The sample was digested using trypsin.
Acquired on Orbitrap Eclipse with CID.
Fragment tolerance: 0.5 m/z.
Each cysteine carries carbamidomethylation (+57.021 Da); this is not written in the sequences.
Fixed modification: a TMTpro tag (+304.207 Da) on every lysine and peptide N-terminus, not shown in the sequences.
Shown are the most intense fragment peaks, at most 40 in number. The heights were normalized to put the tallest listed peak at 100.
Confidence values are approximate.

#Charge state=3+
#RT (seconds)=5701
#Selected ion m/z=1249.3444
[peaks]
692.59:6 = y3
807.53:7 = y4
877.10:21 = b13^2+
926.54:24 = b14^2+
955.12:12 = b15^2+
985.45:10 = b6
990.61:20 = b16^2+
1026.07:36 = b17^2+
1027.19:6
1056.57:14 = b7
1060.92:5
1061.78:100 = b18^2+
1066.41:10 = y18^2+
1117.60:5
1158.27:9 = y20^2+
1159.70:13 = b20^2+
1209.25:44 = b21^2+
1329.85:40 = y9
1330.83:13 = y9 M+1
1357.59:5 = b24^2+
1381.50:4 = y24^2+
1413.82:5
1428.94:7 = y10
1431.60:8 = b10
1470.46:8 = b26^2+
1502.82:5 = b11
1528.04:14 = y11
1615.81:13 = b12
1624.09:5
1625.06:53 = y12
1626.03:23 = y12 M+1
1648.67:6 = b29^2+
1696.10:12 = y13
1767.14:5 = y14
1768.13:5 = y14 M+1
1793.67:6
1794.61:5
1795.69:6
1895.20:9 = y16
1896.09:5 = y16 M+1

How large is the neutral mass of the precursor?
First m/z − 1.00728, then × 3: 3745.011 Da.

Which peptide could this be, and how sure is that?
1. MGYAEEAPYDAIHVGAAAPVVPQALIDQLK	very high

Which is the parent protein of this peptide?
Protein-L-isoaspartate(D-aspartate) O-methyltransferase (PCMT1, P22061), residues 145 to 174.